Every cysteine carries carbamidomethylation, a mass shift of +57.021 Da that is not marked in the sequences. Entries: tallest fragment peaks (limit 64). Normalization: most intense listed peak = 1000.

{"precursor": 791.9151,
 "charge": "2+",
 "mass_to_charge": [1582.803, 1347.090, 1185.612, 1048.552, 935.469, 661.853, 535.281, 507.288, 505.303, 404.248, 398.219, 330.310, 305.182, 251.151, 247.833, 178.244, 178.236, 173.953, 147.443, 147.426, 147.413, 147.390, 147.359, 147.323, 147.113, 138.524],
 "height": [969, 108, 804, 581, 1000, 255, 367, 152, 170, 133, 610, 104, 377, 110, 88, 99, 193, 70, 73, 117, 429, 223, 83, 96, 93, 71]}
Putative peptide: LFHHIVESDTVGTK (0.99)
Mods: none
Error: +0.3 ppm
Intensity explained: 58%
Backbone bonds with an ion: 7 of 13
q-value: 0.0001
Measured neutral mass: 1581.816 Da
Order taken from the database: L1-H3, V6-D9, G12-T13
Marked peaks:
147.113: y1
305.182: y3
404.248: y4
505.303: y5
935.469: y9
1048.552: y10
1185.612: y11
398.219: b3
535.281: b4
251.151: internal HI

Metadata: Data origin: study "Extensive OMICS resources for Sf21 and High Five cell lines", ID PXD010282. Organisms in this study: Spodoptera frugiperda and Trichoplusia ni. Sample conditions: strain: High Five; material: cells; extract: tryptic peptides, high pH reversed-phase prefractionated; method: MaxQuant Andromeda peak list, HCD FTMS. Proteins were proteolysed with trypsin. Where isotope peaks gave a fragment's charge, it was converted to its singly charged m/z.